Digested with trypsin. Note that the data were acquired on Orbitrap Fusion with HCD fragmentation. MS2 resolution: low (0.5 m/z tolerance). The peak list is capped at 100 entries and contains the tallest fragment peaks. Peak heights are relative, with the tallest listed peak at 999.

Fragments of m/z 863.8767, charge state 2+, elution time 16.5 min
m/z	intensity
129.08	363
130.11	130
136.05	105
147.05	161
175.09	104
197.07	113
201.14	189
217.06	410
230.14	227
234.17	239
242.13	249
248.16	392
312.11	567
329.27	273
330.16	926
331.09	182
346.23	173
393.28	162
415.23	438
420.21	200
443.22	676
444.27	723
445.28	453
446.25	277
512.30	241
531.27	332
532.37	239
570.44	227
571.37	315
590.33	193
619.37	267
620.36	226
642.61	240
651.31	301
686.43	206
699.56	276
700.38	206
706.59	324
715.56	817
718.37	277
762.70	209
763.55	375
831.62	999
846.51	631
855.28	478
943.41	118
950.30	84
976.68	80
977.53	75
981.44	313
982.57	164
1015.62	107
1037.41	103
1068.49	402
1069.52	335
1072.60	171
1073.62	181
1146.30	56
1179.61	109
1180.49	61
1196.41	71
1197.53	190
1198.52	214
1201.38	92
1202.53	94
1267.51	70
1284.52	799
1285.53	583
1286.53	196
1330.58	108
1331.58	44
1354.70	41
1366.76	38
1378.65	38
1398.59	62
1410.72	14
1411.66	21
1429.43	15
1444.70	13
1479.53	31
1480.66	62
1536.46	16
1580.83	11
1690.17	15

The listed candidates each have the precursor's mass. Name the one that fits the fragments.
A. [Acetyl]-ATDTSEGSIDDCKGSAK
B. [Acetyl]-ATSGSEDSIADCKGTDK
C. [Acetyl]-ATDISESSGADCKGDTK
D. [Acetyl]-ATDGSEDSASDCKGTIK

Which one? C, [Acetyl]-ATDISESSGADCKGDTK. How many b and y ions match? 5 for A, 8 for B, 15 for C and 6 for D.

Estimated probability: 0.99
Fragment ions: 330.16 (b3), 1284.52 (y13), 443.22 (b4), 1285.53 (y13 isotope), 312.11 (b3-H2O), 855.28 (p-H2O 2+), 415.23 (a4), 1068.49 (y11), 248.16 (y2), 129.08 (y1-H2O), 1069.52 (y11 isotope), 531.27 (y5-NH3), 981.44 (y10), 651.31 (y6), 718.37 (a7), 699.56 (y14 2+), 512.30 (b5-H2O), 230.14 (y2-H2O), 420.21 (y4), 1197.53 (y12), 346.23 (y3-NH3), 982.57 (y10 isotope), 147.05 (y1), 943.41 (b10-H2O), 197.07 (b2-H2O), 1267.51 (y13-NH3), 1479.53 (b15)